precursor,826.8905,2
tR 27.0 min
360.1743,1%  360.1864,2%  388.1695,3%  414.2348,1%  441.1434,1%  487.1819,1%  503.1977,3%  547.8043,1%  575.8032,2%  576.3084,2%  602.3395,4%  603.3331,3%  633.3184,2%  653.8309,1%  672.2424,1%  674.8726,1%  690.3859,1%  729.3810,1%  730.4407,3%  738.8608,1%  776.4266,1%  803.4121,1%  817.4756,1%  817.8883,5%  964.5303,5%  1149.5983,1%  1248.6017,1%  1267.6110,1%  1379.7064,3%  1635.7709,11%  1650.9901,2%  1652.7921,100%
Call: C[Carbamidomethyl]NIDGEFSKGELQR
Reliability: 60%
Identified fragments:
360.1743,1%[a3]  360.1864,2%[n/a]  388.1695,3%[b3]  414.2348,1%[n/a]  441.1434,1%[n/a]  487.1819,1%[n/a]  503.1977,3%[b4]  547.8043,1%[n/a]  575.8032,2%[y10^2]  576.3084,2%[y10^2 isotope]  602.3395,4%[n/a]  603.3331,3%[n/a]  633.3184,2%[y11^2]  653.8309,1%[n/a]  672.2424,1%[b6-17]  674.8726,1%[n/a]  690.3859,1%[n/a]  729.3810,1%[n/a]  730.4407,3%[n/a]  738.8608,1%[n/a]  776.4266,1%[n/a]  803.4121,1%[n/a]  817.4756,1%[n/a]  817.8883,5%[p-18^2]  964.5303,5%[y8]  1149.5983,1%[n/a]  1248.6017,1%[y11-17]  1267.6110,1%[n/a]  1379.7064,3%[n/a]  1635.7709,11%[n/a]  1650.9901,2%[n/a]  1652.7921,100%[p]

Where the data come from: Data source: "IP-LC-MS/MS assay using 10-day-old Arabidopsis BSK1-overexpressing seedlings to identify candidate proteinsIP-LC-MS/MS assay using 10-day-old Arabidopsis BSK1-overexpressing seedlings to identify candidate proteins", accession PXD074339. Origin (species): Arabidopsis thaliana. The sample: material: seedlings; time: 10 days; extract: anti-GFP immunoprecipitation. Proteins were digested with trypsin. Instrument used: timsTOF Pro. Fragmentation used: CID.